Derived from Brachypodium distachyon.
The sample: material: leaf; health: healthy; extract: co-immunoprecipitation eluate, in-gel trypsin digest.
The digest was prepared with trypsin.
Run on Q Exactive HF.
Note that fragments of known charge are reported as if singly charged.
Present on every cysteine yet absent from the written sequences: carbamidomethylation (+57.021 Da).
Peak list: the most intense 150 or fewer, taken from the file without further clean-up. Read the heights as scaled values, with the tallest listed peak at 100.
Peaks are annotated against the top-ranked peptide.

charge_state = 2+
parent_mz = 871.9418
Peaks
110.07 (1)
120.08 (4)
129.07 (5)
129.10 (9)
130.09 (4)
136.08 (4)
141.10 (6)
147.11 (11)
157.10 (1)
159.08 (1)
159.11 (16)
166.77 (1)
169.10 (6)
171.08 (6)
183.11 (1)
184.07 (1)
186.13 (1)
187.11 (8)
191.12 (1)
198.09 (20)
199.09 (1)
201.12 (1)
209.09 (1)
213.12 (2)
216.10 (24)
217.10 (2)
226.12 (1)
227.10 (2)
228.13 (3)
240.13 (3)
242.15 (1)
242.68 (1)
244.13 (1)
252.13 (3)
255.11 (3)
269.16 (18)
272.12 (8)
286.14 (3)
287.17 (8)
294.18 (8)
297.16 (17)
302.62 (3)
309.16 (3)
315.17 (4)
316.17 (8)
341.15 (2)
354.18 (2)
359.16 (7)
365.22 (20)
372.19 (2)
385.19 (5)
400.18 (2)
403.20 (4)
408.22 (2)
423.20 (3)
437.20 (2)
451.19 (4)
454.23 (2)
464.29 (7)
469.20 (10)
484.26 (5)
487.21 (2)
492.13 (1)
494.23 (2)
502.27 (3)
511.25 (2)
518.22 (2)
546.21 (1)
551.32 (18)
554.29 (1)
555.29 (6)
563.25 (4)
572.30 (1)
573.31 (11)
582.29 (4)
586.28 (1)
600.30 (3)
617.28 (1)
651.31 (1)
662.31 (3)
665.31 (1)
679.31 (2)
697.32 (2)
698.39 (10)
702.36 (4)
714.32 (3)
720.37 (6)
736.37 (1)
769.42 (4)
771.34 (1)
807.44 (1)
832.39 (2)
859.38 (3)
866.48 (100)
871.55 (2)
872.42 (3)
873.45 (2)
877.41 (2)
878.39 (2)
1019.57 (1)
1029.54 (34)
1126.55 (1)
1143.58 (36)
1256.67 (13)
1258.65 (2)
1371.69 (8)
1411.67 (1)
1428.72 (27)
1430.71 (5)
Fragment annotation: 866.48: y8; 1143.58: y10; 1029.54: y9; 1428.72: y13; 216.10: b3; 365.22: y3; 198.09: b3-H2O; 551.32: y5; 297.16: b4-H2O; 159.11: int. SV-CO; 1256.67: y11; 147.11: y1; 573.31: int. PAFSVA; 469.20: b6-H2O; 698.39: y6; 129.10: y1-H2O; 187.11: int. SV; 287.17: a4; 294.18: y2; 1371.69: y12; 316.17: int. PAF; 272.12: int. VGD; 359.16: int. SVGD; 464.29: y4; 169.10: int. PA; 141.10: int. PA-CO; 129.07: b2; 769.42: y7; 120.08: immonium F; 403.20: int. PAFS; 130.09: y1-NH3; 315.17: b4; 136.08: immonium Y; 582.29: b7-H2O; 286.14: int. GDL; 228.13: int. LN; 600.30: b7; 502.27: int. PAFSV; 400.18: int. GDLN; 487.21: b6; 372.19: b5; 354.18: b5-H2O; 877.41: b9; 697.32: b8-NH3; 217.10: b3 iso1; 157.10: int. VG; 1126.55: y10-NH3; 199.09: b3-H2O iso1; 572.30: y10^2; 244.13: int. SVG; 159.08: int. AS; 226.12: int. SVG-H2O
Rank 1: GASVGDLNYPAFSVAFK [0.99]
Mods: none; Chemical formula: C81H119N19O24; Monoisotopic mass: 1741.8675 Da; Mass error: +0.9 ppm; Protein: Subtilisin-like protease (BRADI_2g51440v3, A0A0Q3N0I0); Protein's organism: Brachypodium distachyon; Stretches of unproven order: G1-A2